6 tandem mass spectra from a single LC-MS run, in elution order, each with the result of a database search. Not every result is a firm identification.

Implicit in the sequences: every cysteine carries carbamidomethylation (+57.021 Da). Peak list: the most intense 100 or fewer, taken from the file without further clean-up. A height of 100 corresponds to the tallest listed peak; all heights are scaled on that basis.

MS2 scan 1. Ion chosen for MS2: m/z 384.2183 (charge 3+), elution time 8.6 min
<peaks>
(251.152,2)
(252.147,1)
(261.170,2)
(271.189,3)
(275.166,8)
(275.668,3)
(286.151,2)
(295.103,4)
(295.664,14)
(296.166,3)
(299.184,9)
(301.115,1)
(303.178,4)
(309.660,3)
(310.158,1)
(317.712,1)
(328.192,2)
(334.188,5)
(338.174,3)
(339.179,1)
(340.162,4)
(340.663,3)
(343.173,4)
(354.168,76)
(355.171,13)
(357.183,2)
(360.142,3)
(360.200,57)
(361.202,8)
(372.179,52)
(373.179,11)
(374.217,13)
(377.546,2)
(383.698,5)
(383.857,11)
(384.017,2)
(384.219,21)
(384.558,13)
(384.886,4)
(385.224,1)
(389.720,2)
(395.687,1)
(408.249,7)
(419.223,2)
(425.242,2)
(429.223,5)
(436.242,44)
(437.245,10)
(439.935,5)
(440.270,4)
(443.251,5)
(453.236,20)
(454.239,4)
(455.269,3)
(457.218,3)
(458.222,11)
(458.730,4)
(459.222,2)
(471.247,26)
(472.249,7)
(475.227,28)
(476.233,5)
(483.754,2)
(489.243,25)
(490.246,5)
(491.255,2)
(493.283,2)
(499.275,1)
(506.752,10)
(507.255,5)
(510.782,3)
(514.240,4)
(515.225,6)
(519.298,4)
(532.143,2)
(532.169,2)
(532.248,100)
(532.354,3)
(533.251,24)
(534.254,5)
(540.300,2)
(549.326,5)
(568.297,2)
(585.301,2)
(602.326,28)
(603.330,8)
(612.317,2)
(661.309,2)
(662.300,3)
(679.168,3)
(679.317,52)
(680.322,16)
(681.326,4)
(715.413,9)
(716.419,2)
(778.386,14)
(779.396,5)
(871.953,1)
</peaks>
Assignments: a3 = 271.189, b5 2+ = 275.166, b5 2+ isotope = 275.668, b3 = 299.184, y3 = 374.217, precursor 3+ = 384.219, a4 = 408.249, b4 = 436.242, b4 isotope = 437.245, y4 = 489.243, y4 isotope = 490.246, b5 = 549.326, y5-NH3 = 585.301, y5 = 602.326, y5 isotope = 603.330, y6 = 715.413, y6 isotope = 716.419
Best match: RAAHLLDQAR
Posterior probability: 95%
Could also be: none
Further peaks fit a co-eluting peptide: HPHVFGDGQR, charge 3, m/z 383.86; its peaks: y2 = 303.178, y3 = 360.200, b3 = 372.179, b4 = 471.247, y4 = 475.227, y5 = 532.248, y6 = 679.317, y7 = 778.386

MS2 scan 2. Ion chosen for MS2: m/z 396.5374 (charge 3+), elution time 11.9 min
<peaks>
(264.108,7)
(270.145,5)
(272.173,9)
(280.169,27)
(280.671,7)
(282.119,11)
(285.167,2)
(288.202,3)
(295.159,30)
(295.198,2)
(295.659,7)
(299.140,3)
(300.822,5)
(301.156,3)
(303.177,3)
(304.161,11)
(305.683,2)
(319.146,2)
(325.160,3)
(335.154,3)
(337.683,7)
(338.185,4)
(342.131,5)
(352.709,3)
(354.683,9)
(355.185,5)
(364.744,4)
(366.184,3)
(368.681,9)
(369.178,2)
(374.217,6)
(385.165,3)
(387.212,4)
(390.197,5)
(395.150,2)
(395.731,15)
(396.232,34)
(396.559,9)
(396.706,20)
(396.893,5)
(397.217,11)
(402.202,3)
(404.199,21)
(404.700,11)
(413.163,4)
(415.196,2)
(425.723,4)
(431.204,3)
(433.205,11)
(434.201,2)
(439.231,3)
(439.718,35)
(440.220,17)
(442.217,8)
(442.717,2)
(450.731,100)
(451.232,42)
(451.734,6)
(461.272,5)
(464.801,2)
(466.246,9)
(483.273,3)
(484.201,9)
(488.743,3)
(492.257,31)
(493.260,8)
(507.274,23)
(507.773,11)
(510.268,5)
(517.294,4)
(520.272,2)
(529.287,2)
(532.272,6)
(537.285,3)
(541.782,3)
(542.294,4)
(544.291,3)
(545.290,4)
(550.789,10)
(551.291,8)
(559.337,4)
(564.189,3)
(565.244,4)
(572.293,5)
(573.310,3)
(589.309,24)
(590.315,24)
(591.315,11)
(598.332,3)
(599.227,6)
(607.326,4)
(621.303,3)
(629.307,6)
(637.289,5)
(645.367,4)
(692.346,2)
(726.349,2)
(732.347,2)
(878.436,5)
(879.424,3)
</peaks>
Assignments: b3-H2O = 270.145, y4 2+ = 280.169, y4 2+ isotope = 280.671, y7 3+ = 300.822, y7 3+ isotope = 301.156, y2 = 304.161, y5 2+ = 337.683, y5 2+ isotope = 338.185, internal PED = 342.131, y6 2+ = 402.202, y7-NH3 2+ = 442.217, y7-NH3 2+ isotope = 442.717, y7 2+ = 450.731, y7 2+ isotope = 451.232, y7 2+ 2nd isotope = 451.734, y8 2+ = 507.274, y8 2+ isotope = 507.773, y9-H2O 2+ = 541.782, y9 2+ = 550.789, y9 2+ isotope = 551.291, y4 = 559.337
Best match: SSLPEDVRER
Posterior probability: 99%
Could also be: none

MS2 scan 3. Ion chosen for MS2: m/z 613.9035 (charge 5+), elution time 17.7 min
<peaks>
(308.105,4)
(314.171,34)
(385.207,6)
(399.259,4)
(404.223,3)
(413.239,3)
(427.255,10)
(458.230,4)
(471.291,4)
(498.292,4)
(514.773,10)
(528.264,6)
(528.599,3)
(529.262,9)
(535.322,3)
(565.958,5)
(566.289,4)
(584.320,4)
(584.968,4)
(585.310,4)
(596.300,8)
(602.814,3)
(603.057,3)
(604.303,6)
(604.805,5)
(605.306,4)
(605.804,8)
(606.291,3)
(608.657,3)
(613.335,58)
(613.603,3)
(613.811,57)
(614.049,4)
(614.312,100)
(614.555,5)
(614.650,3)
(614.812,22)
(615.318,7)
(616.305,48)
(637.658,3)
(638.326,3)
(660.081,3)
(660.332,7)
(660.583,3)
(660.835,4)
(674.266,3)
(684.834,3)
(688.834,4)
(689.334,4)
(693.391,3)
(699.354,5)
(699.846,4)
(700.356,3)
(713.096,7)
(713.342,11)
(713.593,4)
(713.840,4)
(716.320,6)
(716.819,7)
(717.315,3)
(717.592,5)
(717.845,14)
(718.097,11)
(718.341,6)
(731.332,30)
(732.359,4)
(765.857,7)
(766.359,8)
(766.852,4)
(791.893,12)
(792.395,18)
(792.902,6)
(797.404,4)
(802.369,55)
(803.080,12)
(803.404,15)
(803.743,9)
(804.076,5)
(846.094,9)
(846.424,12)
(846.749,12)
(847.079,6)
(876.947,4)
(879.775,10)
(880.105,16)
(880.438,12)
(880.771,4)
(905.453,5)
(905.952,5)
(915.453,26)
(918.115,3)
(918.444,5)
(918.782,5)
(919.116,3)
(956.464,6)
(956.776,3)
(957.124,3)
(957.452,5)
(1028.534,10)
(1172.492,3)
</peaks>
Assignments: b3 = 314.171, y5 = 471.291, y15 3+ = 528.264, y15 3+ isotope = 528.599, y16 3+ = 565.958, y16 3+ isotope = 566.289, y11 2+ = 584.320, y17 3+ = 584.968, y19 3+ = 637.658, y13 2+ = 699.354, b7 = 716.320, y15 2+ = 791.893, y15 2+ isotope = 792.395, y15 2+ 2nd isotope = 792.902, y23 3+ = 803.080, y24 3+ = 846.094, y24 3+ isotope = 846.424, y17 2+ = 876.947, y25 3+ = 879.775, y25 3+ isotope = 880.105, y25 3+ 2nd isotope = 880.438, y25 3+ 3rd isotope = 880.771, y18 2+ = 905.453, y18 2+ isotope = 905.952, y26 3+ = 918.115, y26 3+ isotope = 918.444, y26 3+ 2nd isotope = 918.782, y26 3+ 3rd isotope = 919.116, y27 3+ = 956.464
Best match: VVDDTEGRPWTGGLGQDDEKARPDAPVGK
Posterior probability: 99%
Could also be: none
Further peaks fit a co-eluting peptide: AELLADPDTQR, charge 2, m/z 614.81; its peaks: y3 = 404.223, b4 = 427.255, b5 = 498.292, y5 = 616.305, y6 = 731.332, y7 = 802.369, y8 = 915.453, y9 = 1028.534

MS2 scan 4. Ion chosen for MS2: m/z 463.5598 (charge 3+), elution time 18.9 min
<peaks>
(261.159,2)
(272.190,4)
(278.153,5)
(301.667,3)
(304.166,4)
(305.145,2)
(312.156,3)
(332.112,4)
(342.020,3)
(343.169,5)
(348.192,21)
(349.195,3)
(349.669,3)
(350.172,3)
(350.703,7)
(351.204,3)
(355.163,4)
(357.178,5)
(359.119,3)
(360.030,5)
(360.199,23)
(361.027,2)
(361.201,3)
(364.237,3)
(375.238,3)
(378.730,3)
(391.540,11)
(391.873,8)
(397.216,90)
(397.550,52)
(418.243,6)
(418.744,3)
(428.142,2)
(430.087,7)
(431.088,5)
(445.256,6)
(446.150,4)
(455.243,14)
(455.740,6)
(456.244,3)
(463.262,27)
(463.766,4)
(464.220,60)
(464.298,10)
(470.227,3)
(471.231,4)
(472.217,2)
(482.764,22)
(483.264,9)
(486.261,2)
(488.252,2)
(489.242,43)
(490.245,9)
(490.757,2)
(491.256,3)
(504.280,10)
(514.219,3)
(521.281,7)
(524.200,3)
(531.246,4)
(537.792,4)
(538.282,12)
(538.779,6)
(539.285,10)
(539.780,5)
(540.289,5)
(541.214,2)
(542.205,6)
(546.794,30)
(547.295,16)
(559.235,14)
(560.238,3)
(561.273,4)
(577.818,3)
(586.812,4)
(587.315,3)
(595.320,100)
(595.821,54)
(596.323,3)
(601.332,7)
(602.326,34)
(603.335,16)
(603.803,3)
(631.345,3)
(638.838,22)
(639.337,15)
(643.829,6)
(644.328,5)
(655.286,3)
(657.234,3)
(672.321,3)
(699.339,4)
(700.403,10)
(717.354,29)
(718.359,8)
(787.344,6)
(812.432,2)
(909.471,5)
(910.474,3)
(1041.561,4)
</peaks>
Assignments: y5 2+ = 301.667, b3-H2O = 312.156, internal SED = 332.112, y3-NH3 = 343.169, y6-H2O 2+ = 350.172, internal IEN = 357.178, internal EDN = 359.119, y3 = 360.199, y3 isotope = 361.201, internal SEDN = 446.150, internal NLDI = 456.244, y4-H2O = 471.231, y4-NH3 = 472.217, y4 = 489.242, y4 isotope = 490.245, b5-NH3 = 542.205, b5 = 559.235, b5 isotope = 560.238, y5 = 602.326, a6 = 644.328, b6 = 672.321, y6-H2O = 699.339, y6 = 717.354, y6 isotope = 718.359, b7 = 787.344, y7-H2O = 812.432
Best match: ISEDNLDIENAR
Posterior probability: 45%
Could also be: LSEDNLDIENAR (prob. 45%)
These differ only by I and L, which have the same mass.

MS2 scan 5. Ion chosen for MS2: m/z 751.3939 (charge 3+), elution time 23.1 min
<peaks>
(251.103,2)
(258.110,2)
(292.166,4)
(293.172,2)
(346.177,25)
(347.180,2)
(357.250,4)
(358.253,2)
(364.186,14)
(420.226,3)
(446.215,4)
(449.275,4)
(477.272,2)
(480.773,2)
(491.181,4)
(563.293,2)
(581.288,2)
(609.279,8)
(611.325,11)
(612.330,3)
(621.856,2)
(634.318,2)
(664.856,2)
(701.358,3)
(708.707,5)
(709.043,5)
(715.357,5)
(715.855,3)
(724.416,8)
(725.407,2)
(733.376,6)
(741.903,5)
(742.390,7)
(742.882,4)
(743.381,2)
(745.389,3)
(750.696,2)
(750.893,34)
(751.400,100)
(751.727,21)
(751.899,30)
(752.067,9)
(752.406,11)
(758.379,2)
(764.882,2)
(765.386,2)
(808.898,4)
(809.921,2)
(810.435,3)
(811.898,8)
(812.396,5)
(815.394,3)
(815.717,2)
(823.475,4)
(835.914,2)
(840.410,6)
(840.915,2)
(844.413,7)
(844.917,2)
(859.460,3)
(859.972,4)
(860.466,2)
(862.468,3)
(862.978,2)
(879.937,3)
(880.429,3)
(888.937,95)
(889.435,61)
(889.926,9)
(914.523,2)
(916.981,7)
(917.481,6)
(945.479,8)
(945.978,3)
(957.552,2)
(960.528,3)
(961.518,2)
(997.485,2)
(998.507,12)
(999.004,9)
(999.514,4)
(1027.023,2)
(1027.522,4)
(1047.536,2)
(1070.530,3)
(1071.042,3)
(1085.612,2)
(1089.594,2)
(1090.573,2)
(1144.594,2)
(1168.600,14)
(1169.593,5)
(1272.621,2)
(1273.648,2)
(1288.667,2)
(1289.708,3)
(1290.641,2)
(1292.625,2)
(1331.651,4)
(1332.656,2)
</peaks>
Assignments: b4 = 420.226, y8 2+ = 480.773, y5 = 611.325, y5 isotope = 612.330, b6 = 634.318, y18 3+ = 708.707, y18 3+ isotope = 709.043, b13 2+ = 715.357, b13 2+ isotope = 715.855, y6 = 724.416, precursor-H2O 3+ = 745.389, b14 2+ = 764.882, b14 2+ isotope = 765.386, y14 2+ = 809.921, y7 = 823.475, y15 2+ = 859.460, y16 2+ = 916.981, y16 2+ isotope = 917.481, b9-H2O = 945.479, y8 = 960.528, y17 2+ = 998.507, y17 2+ isotope = 999.004, y17 2+ 2nd isotope = 999.514, y9 = 1089.594, y11 = 1289.708, b12 = 1292.625
Best match: GAKYDVDTITVEHVLPQNPR
Posterior probability: 99%
Could also be: none

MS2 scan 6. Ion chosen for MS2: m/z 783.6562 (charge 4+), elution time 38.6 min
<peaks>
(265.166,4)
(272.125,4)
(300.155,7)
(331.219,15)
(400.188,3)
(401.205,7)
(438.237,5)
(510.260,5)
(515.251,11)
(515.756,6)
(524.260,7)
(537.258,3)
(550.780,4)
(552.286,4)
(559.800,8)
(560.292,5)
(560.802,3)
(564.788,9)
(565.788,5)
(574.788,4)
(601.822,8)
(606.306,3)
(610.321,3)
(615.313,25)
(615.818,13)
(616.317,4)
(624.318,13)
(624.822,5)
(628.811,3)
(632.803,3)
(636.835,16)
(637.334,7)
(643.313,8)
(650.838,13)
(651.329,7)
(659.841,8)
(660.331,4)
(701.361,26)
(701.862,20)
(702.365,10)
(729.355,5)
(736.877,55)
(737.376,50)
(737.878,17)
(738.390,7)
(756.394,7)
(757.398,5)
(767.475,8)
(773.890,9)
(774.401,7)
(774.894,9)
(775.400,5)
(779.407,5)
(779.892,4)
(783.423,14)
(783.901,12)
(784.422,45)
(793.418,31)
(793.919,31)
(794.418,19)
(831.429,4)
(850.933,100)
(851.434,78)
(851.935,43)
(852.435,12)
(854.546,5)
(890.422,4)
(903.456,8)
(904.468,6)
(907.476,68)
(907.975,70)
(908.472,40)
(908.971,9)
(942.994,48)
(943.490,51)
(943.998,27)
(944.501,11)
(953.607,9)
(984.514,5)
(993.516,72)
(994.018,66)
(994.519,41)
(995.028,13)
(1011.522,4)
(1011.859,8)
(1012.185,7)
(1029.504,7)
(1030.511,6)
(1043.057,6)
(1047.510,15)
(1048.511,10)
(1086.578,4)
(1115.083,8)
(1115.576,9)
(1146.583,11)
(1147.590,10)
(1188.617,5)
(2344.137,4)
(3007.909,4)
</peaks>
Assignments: b3 = 272.125, internal ALD = 300.155, y2 = 331.219, b4 = 400.188, internal TALD = 401.205, b10-H2O 2+ = 515.251, b10-H2O 2+ isotope = 515.756, b10 2+ = 524.260, b11-H2O 2+ = 564.788, b12-H2O 2+ = 615.313, b12-H2O 2+ isotope = 615.818, b12-H2O 2+ 2nd isotope = 616.317, b12 2+ = 624.318, b12 2+ isotope = 624.822, y12 2+ = 636.835, y12 2+ isotope = 637.334, b6 = 643.313, b13-H2O 2+ = 650.838, b13-NH3 2+ = 651.329, b13 2+ = 659.841, y13 2+ = 701.361, y13 2+ isotope = 701.862, y13 2+ 2nd isotope = 702.365, y14 2+ = 736.877, y14 2+ isotope = 737.376, y14 2+ 2nd isotope = 737.878, b7-H2O = 738.390, b7 = 756.394, b7 isotope = 757.398, b15 2+ = 773.890, precursor-NH3 4+ = 779.407, y15 2+ = 793.418, y15 2+ isotope = 793.919, y15 2+ 2nd isotope = 794.418, y16 2+ = 850.933, y16 2+ isotope = 851.434, y16 2+ 2nd isotope = 851.935, y16 2+ 3rd isotope = 852.435, b8 = 903.456, y17 2+ = 907.476, y17 2+ isotope = 907.975, y17 2+ 2nd isotope = 908.472, y17 2+ 3rd isotope = 908.971, y18 2+ = 942.994, y18 2+ isotope = 943.490, y18 2+ 2nd isotope = 943.998, y18 2+ 3rd isotope = 944.501, y19-H2O 2+ = 984.514, y19 2+ = 993.516, y19 2+ isotope = 994.018, y19 2+ 2nd isotope = 994.519, y19 2+ 3rd isotope = 995.028, y29 3+ = 1011.522, y29 3+ isotope = 1011.859, y29 3+ 2nd isotope = 1012.185, b10-H2O = 1029.504, b10-H2O isotope = 1030.511, y20 2+ = 1043.057, b10 = 1047.510, b10 isotope = 1048.511, b22 2+ = 1086.578, y22 2+ = 1115.083, y22 2+ isotope = 1115.576, b11 = 1146.583, b11 isotope = 1147.590, y23 2+ = 1188.617
Best match: VGDQDKLFGSVTALDIAEAVAAEGQSIDRR
Posterior probability: 99%
Could also be: none

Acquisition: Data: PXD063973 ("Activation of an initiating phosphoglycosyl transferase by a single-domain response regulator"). The origin of the sample is Myxococcus xanthus DK 1622. Recorded for this sample: strain: DK1622 background; material: cells. Digestion protease: trypsin. Recorded with HCD fragmentation (instrument: Orbitrap Exploris 480).